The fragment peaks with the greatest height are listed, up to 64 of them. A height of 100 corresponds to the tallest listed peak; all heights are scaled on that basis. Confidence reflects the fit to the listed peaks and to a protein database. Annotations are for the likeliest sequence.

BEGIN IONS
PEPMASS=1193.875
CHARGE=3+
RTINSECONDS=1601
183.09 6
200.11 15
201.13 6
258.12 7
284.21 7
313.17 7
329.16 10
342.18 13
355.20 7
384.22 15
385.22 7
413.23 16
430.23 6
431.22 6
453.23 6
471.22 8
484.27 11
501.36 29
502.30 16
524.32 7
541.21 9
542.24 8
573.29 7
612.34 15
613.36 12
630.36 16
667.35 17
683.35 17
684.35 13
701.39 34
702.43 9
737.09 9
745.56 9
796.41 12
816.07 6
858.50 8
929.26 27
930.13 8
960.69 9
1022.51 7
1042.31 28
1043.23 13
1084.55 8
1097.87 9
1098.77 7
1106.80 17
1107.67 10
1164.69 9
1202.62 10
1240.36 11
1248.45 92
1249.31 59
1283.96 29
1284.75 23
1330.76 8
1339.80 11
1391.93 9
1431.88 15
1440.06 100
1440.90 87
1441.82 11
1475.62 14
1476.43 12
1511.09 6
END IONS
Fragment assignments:
y4: 501.36
y7: 858.50
y10: 1202.62
y23++: 1248.45
y24++: 1283.96
y26++: 1391.93
y27++: 1440.06
y27+++: 960.69
y28++: 1475.62
y29++: 1511.09
b2: 200.11
b3: 329.16
b4: 430.23
b6: 630.36
b7: 701.39
b11: 1084.55
y4-NH3: 484.27
b2-NH3: 183.09
b4-NH3: 413.23
b5-H2O: 541.21
b6-H2O: 612.34
b7-H2O: 683.35
b7 isotope: 702.43
Candidate peptides:
  AQETEAAPSQAPADEPEPESAAAQ(+0.98)SQENQDTRPK (35%)
  AQETEAAPSQAPADEPEPESAAAQSQENQDTRPK at M+1 (15%)
Neutral mass: 3578.603 Da

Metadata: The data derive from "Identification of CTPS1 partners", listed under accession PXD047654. Sample from Homo sapiens. Recorded for this sample: strain: HEK293T; material: cells; extract: GFP-Trap immunoprecipitate, on-bead tryptic digest. The enzyme used for digestion was trypsin. How were the spectra acquired? On Orbitrap Fusion, using HCD. Fragment tolerance: 0.5 m/z.